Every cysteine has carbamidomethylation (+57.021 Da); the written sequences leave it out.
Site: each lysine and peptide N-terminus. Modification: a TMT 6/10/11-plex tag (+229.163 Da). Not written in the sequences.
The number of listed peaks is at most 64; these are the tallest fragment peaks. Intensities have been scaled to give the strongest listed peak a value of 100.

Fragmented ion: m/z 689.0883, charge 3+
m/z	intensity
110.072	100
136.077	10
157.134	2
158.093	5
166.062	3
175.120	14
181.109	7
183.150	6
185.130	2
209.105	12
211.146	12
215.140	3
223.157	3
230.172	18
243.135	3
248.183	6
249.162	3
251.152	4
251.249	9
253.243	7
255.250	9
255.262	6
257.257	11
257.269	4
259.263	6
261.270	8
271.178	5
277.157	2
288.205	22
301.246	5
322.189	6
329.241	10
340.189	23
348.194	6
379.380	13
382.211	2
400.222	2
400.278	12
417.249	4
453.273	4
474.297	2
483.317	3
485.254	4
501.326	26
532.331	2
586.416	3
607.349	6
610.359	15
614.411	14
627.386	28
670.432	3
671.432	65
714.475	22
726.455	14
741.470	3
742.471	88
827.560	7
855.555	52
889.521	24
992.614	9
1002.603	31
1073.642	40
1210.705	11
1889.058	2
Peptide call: VATLGALHALYVPLEIR
Estimated probability: 99%
Theoretical neutral mass: 2064.2298 Da | Share of listed intensity explained: 88% | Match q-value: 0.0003 | Stretches of unproven order: P13-L14
Fragment annotation:
110.072 → immonium H
742.471 → b6
671.432 → b5
855.555 → b7
1073.642 → y9
1002.603 → y8
627.386 → y5
501.326 → b3
889.521 → y7
340.189 → int PLE
714.475 → a6
288.205 → y2
230.172 → whole tag
610.359 → y5-NH3
614.411 → b4
175.120 → y1
726.455 → y6
211.146 → int PL
400.278 → b2
209.105 → int HA
1210.705 → y10
136.077 → immonium Y
329.241 → b1
992.614 → b8
827.560 → a7
181.109 → int HA-CO
183.150 → int PL-CO
348.194 → int ALY
322.189 → int ALH
158.093 → y1-NH3
301.246 → a1
271.178 → y2-NH3
453.273 → int PLEI
485.254 → int HALY
417.249 → y3
251.152 → int LH
243.135 → int LE
586.416 → a4
483.317 → b3-H2O
215.140 → int TL
249.162 → int LY-CO
223.157 → int LH-CO
400.222 → y3-NH3
532.331 → b9^2
185.130 → int AL
157.134 → int AL-CO
277.157 → int LY

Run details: organism=Mytilus galloprovincialis. Recorded for this sample: material: oocytes; multiplexed conditions: seawater control, DMSO 1.5 M, ethylene glycol 1.5 M, each cryoprotectant with flash freezing or monitored slow freezing; fraction: 8. The protein sample was treated with trypsin for digestion. The measurements were made on LTQ Orbitrap Elite.